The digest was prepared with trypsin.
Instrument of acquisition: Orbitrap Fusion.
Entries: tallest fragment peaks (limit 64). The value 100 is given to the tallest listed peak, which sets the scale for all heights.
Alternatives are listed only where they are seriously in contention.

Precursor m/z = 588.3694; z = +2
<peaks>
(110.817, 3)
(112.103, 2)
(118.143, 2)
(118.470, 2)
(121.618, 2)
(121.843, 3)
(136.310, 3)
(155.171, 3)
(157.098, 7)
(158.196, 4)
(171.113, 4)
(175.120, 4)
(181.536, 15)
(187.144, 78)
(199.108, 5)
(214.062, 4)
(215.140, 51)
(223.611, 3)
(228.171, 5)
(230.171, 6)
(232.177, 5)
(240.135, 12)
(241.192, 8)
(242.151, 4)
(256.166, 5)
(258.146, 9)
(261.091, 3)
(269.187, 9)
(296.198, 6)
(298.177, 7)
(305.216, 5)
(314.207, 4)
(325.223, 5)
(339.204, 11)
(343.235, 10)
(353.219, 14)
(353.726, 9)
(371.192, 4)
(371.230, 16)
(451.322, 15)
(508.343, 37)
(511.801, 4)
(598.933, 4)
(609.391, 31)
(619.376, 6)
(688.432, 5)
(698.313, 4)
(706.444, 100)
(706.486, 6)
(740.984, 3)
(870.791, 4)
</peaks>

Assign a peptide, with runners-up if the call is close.
TIVGVPTGK[+304.2071], 99%

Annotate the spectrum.
y1 at 451.322; y2 at 508.343; y3 at 609.391; y4 at 706.444; y4^2+ at 353.726; b2 at 215.140; b3 at 314.207; b4 at 371.230; y4-H2O at 688.432; b3-H2O at 296.198; b4-H2O at 353.219; a2 at 187.144; a4 at 343.235; internal-VG at 157.098; internal-PT-CO at 171.113; internal-PT at 199.108; internal-VGV at 256.166; internal-VPT at 298.177; intact tag at 305.216

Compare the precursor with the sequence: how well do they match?
m/z calculated: 588.3696. Resulting error: -0.3 ppm.

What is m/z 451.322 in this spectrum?
You are looking at y1 at m/z 451.322, which corresponds to the last residue (K), charge 1+.

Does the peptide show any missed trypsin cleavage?
No site was missed.

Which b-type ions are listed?
b2, b3 and b4.